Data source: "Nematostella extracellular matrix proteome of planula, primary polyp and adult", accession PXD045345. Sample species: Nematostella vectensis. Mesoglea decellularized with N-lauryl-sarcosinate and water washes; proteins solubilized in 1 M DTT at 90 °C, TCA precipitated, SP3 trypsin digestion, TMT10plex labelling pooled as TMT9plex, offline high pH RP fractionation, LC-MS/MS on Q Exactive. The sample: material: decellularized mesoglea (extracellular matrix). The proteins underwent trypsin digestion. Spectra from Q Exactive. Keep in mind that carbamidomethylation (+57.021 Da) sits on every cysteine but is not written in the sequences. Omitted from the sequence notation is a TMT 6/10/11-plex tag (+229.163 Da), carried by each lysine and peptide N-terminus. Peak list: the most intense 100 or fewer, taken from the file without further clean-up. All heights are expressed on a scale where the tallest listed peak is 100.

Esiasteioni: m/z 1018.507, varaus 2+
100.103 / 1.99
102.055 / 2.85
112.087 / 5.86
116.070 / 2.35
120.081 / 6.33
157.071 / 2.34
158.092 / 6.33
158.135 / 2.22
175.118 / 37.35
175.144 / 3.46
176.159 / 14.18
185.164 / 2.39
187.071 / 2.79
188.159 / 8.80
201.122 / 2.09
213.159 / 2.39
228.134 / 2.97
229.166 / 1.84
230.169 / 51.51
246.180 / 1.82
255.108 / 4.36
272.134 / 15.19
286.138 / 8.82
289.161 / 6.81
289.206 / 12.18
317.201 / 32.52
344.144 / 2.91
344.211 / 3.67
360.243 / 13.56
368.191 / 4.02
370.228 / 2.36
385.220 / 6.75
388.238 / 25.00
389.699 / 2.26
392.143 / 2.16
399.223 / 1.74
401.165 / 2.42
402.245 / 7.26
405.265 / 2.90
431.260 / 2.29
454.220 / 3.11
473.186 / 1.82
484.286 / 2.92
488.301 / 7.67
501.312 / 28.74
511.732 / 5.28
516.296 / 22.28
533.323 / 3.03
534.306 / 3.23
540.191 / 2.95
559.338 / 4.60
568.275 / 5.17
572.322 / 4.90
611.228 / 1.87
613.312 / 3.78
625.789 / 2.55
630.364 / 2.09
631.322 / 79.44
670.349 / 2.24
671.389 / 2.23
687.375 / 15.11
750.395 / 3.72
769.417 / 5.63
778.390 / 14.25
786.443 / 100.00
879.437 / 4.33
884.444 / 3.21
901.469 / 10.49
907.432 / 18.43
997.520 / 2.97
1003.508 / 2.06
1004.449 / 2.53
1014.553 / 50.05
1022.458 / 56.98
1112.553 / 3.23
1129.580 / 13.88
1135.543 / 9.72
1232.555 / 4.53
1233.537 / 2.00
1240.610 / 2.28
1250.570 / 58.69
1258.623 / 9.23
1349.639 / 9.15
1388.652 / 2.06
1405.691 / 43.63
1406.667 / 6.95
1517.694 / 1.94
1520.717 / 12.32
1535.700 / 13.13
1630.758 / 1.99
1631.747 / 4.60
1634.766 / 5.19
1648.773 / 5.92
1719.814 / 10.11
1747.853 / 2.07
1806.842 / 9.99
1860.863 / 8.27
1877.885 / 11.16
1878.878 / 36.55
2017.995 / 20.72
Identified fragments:
  175.12 y1+ +R
  289.16 y2+ +N
  402.25 y3+ +L
  501.31 y4+ +V
  687.38 y6+ +GE
  786.44 y7+ +V
  901.47 y8+ +D
  1014.55 y9+ +L
  1129.58 y10+ +D
  1258.62 y11+ +E
  1405.69 y12+ +F
  1520.72 y13+ +D
  1648.77 y14+ +Q
  1719.81 y15+ +A
  317.20 b1+ +S
  388.24 b2+ +A
  516.30 b3+ +Q
  631.32 b4+ +D
  778.39 b5+ +F
  907.43 b6+ +E
  1022.46 b7+ +D
  1135.54 b8+ +L
  1250.57 b9+ +D
  1349.64 b10+ +V
  1406.67 b11+ +G
  1535.70 b12+ +E
  1634.77 b13+ +V
  1747.85 b14+ +L
  158.09 y1-NH3+
  272.13 y2-NH3+
  385.22 y3-NH3+
  484.29 y4-NH3+
  670.35 y6-NH3+
  769.42 y7-NH3+
  884.44 y8-NH3+
  997.52 y9-NH3+
  1112.55 y10-NH3+
  1240.61 y11-H2O+
  1630.76 y14-H2O+
  1631.75 y14-NH3+
  370.23 b2-H2O+
  613.31 b4-H2O+
  1004.45 b7-H2O+
  1232.56 b9-H2O+
  1233.54 b9-NH3+
  1388.65 b11-H2O+
  1517.69 b12-H2O+
  289.21 a1+
  360.24 a2+
  488.30 a3+
  750.40 a5+
  879.44 a6+
  185.16 int. VL-CO
  187.07 int. GE
  213.16 int. VL
  228.13 int. LN
  286.14 int. VGE
  344.14 int. DLD
  392.14 int. DFE
  399.22 int. GEVL
  401.17 int. DVGE
  473.19 int. EDLD
  102.06 immonium E
  112.09 immonium R-NH3
  120.08 immonium F
  230.17 intact tag
Possible identities: {"SAQDFEDLDVGEVLNR": "high"}
Mods: only the fixed ones; Bond coverage: 15 of 15; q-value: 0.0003; Organism: Nematostella vectensis; Precursor neutral mass: 2034.999 Da